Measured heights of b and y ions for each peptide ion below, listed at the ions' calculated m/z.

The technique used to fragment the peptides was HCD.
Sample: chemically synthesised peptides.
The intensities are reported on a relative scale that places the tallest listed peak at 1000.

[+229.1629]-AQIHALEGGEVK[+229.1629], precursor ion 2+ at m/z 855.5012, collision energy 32
```text
301.207: 90 [b1]
376.276: 650 [y1]
429.266: 290 [b2]
432.269: 40 [b6^2+]
475.344: 90 [y2]
542.350: 240 [b3]
584.830: 30 [y9^2+]
604.387: 10 [y3]
618.333: 30 [b10^2+]
641.372: 20 [y10^2+]
661.408: 30 [y4]
679.409: 210 [b4]
705.401: 10 [y11^2+]
718.430: 200 [y5]
750.446: 160 [b5]
847.472: 1000 [y6]
863.530: 80 [b6]
960.556: 170 [y7]
992.573: 110 [b7]
1031.593: 170 [y8]
1049.594: 20 [b8]
1106.616: 20 [b9]
1168.652: 190 [y9]
1235.658: 70 [b10]
1281.736: 50 [y10]
1334.727: 40 [b11]
1409.795: 20 [y11]
```

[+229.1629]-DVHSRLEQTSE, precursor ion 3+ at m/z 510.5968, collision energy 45
```text
148.060: 700 [y1]
235.092: 330 [y2]
291.166: 140 [b3^2+]
334.682: 60 [b4^2+]
345.197: 1000 [b1]
412.732: 360 [b5^2+]
444.266: 420 [b2]
469.274: 80 [b6^2+]
533.796: 490 [b7^2+]
581.324: 140 [b3]
597.825: 220 [b8^2+]
648.349: 40 [b9^2+]
668.357: 50 [b4]
```

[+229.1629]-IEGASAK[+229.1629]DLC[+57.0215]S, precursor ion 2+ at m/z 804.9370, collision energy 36
```text
266.081: 40 [y2]
343.254: 440 [b1]
472.297: 380 [b2]
529.318: 100 [b3]
558.345: 110 [b7^2+]
600.355: 130 [b4]
615.858: 1000 [b8^2+]
672.400: 150 [b9^2+]
687.387: 90 [b5]
752.416: 130 [b10^2+]
758.425: 70 [b6]
851.449: 60 [y5]
922.487: 50 [y6]
1009.519: 70 [y7]
1080.556: 30 [y8]
1137.577: 120 [y9]
1230.709: 10 [b8]
1266.620: 100 [y10]
```

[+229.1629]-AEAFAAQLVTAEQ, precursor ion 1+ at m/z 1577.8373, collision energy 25
```text
301.207: 20 [b1]
430.250: 70 [b2]
448.204: 20 [y4]
501.287: 80 [b3]
648.355: 160 [b4]
660.356: 10 [y6]
719.393: 240 [b5]
788.415: 20 [y7]
790.430: 300 [b6]
859.452: 10 [y8]
918.488: 510 [b7]
1031.572: 700 [b8]
1130.641: 1000 [b9]
1231.688: 380 [b10]
1302.725: 210 [b11]
1431.768: 460 [b12]
```

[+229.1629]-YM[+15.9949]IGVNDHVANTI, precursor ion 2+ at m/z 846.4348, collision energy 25
```text
233.150: 31 [y2]
347.193: 21 [y3]
393.234: 52 [b1]
418.230: 21 [y4]
517.298: 62 [y5]
540.269: 52 [b2]
588.289: 979 [b8^2+]
637.824: 1000 [b9^2+]
653.353: 41 [b3]
654.357: 93 [y6]
673.342: 804 [b10^2+]
710.374: 21 [b4]
730.364: 660 [b11^2+]
769.384: 31 [y7]
780.888: 505 [b12^2+]
809.443: 82 [b5]
883.427: 41 [y8]
923.486: 52 [b6]
1038.513: 165 [b7]
1039.517: 113 [y10]
1175.572: 72 [b8]
1274.640: 41 [b9]
```

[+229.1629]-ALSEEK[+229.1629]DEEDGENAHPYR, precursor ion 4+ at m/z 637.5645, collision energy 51
```text
175.119: 1000 [y1]
286.651: 40 [y4^2+]
301.207: 520 [b1]
338.182: 130 [y2]
414.291: 310 [b2]
435.235: 860 [y3]
501.323: 220 [b3]
558.837: 110 [b6^2+]
572.294: 110 [y4]
616.350: 300 [b7^2+]
630.366: 210 [b4]
643.331: 60 [y5]
680.872: 60 [b8^2+]
757.374: 80 [y6]
759.409: 100 [b5]
802.906: 100 [b10^2+]
831.417: 40 [b11^2+]
943.438: 50 [y8]
```

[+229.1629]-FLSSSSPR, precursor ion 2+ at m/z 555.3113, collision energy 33
```text
175.119: 1000 [y1]
272.172: 294 [y2]
359.204: 132 [y3]
377.239: 662 [b1]
490.323: 368 [b2]
577.355: 206 [b3]
620.300: 515 [y6]
664.387: 235 [b4]
733.384: 750 [y7]
751.419: 441 [b5]
838.451: 956 [b6]
```

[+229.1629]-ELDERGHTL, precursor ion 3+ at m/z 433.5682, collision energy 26
```text
132.102: 40 [y1]
233.150: 130 [y2]
356.690: 470 [y6^2+]
359.213: 50 [b1]
427.230: 20 [y4]
436.737: 20 [b5^2+]
465.248: 40 [b6^2+]
472.297: 30 [b2]
533.778: 640 [b7^2+]
584.301: 100 [b8^2+]
587.324: 1000 [b3]
716.366: 20 [b4]
```

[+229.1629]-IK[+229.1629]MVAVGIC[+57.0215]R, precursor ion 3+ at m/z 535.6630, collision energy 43
```text
175.119: 800 [y1]
335.150: 120 [y2]
343.254: 300 [b1]
350.760: 510 [b2^2+]
416.280: 620 [b3^2+]
448.234: 50 [y3]
465.814: 740 [b4^2+]
501.333: 1000 [b5^2+]
505.255: 230 [y4]
550.867: 350 [b6^2+]
579.378: 780 [b7^2+]
604.324: 170 [y5]
631.867: 270 [y9^2+]
635.920: 60 [b8^2+]
675.361: 300 [y6]
700.512: 40 [b2]
715.935: 50 [b9^2+]
774.429: 130 [y7]
831.553: 30 [b3]
905.470: 150 [y8]
930.621: 30 [b4]
1001.658: 60 [b5]
1100.727: 20 [b6]
1157.748: 40 [b7]
```

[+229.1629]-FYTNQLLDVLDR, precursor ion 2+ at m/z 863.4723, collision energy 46
```text
175.119: 1000 [y1]
290.146: 90 [y2]
377.239: 510 [b1]
403.230: 80 [y3]
502.298: 530 [y4]
540.302: 330 [b2]
617.325: 60 [y5]
641.350: 200 [b3]
730.409: 30 [y6]
755.393: 230 [b4]
843.493: 30 [y7]
883.451: 210 [b5]
996.535: 50 [b6]
1085.595: 20 [y9]
1186.643: 20 [y10]
1224.646: 30 [b8]
1349.706: 10 [y11]
```

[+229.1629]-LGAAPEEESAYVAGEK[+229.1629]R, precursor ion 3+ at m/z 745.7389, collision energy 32
```text
175.119: 230 [y1]
266.692: 490 [y2^2+]
331.213: 20 [y3^2+]
343.254: 460 [b1]
359.724: 50 [y4^2+]
395.243: 90 [y5^2+]
400.276: 180 [b2]
444.777: 110 [y6^2+]
471.313: 370 [b3]
526.309: 130 [y7^2+]
532.377: 120 [y2]
542.350: 1000 [b4]
561.827: 130 [y8^2+]
605.343: 410 [y9^2+]
639.403: 10 [b5]
669.864: 240 [y10^2+]
718.441: 190 [y4]
734.386: 260 [y11^2+]
768.445: 300 [b6]
789.478: 340 [y5]
798.907: 40 [y12^2+]
847.433: 990 [y13^2+]
882.952: 360 [y14^2+]
888.546: 230 [y6]
897.488: 220 [b7]
918.470: 120 [y15^2+]
946.981: 810 [y16^2+]
1026.531: 200 [b8]
1031.049: 250 [b16^2+]
1051.610: 190 [y7]
1113.562: 80 [b9]
1122.647: 80 [y8]
1184.600: 240 [b10]
1209.679: 90 [y9]
1338.721: 50 [y10]
1347.663: 80 [b11]
1467.764: 30 [y11]
1517.769: 30 [b13]
1693.859: 90 [y13]
1703.833: 60 [b15]
```

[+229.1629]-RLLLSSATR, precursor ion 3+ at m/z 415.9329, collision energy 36
```text
175.119: 510 [y1]
193.639: 310 [b1^2+]
250.181: 80 [b2^2+]
276.167: 80 [y2]
306.723: 120 [b3^2+]
347.204: 160 [y3]
363.265: 70 [b4^2+]
386.271: 60 [b1]
406.781: 120 [b5^2+]
434.236: 370 [y4]
450.297: 350 [b6^2+]
485.816: 230 [b7^2+]
499.355: 20 [b2]
521.268: 1000 [y5]
536.340: 90 [b8^2+]
612.439: 50 [b3]
634.352: 340 [y6]
725.523: 20 [b4]
747.436: 120 [y7]
812.556: 30 [b5]
860.520: 100 [y8]
899.588: 60 [b6]
970.625: 20 [b7]
```

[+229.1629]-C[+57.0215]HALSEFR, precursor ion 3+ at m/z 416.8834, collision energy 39
```text
175.119: 330 [y1]
264.134: 1000 [b2^2+]
299.652: 170 [b3^2+]
322.187: 660 [y2]
356.194: 20 [b4^2+]
390.201: 590 [b1]
399.710: 20 [b5^2+]
430.225: 20 [y7^2+]
451.230: 70 [y3]
527.260: 520 [b2]
538.262: 530 [y4]
598.297: 110 [b3]
651.346: 310 [y5]
722.383: 130 [y6]
```

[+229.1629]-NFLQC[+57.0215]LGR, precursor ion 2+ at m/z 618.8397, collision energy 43
```text
175.119: 630 [y1]
232.140: 190 [y2]
344.213: 710 [b1]
345.224: 190 [y3]
447.237: 50 [y7^2+]
491.282: 1000 [b2]
505.255: 180 [y4]
604.366: 780 [b3]
633.314: 130 [y5]
732.424: 560 [b4]
746.398: 160 [y6]
892.455: 170 [b5]
893.466: 240 [y7]
```